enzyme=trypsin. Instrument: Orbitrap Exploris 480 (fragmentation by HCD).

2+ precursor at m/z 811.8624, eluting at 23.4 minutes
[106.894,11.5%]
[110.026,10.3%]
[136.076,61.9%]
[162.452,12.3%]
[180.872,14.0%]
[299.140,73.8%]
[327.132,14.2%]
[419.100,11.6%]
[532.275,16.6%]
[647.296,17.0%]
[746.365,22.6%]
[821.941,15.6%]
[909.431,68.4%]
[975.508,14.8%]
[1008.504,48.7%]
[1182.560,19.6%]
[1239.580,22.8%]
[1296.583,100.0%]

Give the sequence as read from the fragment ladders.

The precursor ion (m/z 811.8624, charge 2+) has a neutral mass of 1621.710 Da.

y series read C-terminus first; origin at water plus a proton (19.018):
y? 532.275: +513.257 = an unresolved gap
y? 647.296: +115.021 = D
y? 746.365: +99.069 = V
y? 909.431: +163.066 = Y
y? 1008.504: +99.073 = V
y? 1182.560: +174.056 = a gap that fits A + C, or S + S (order open)
y? 1239.580: +57.020 = G
y? 1296.583: +57.003 = G
End of the y ladder to MH+: 326.13 = maybe Y + Y

Result: [326.13 Da]GG[174.056 Da]VYVD[513.257 Da], incomplete where a mass is shown.

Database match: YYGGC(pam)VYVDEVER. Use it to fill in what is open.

YY accounts for the 326.13 gap (calc. 326.127).
C(pam) accounts for the 174.056 gap (calc. 174.046).
EVER accounts for the 513.257 gap (calc. 513.255).
Its calculated mass is 1621.708 Da, and the precursor gives 1621.710.

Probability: 90%
Labelled peaks:
m/z 136.076: Imm-Y
m/z 299.140: a2
m/z 327.132: b2
m/z 532.275: y4
m/z 647.296: y5
m/z 746.365: y6
m/z 909.431: y7
m/z 1008.504: y8
m/z 1182.560: y9
m/z 1239.580: y10
m/z 1296.583: y11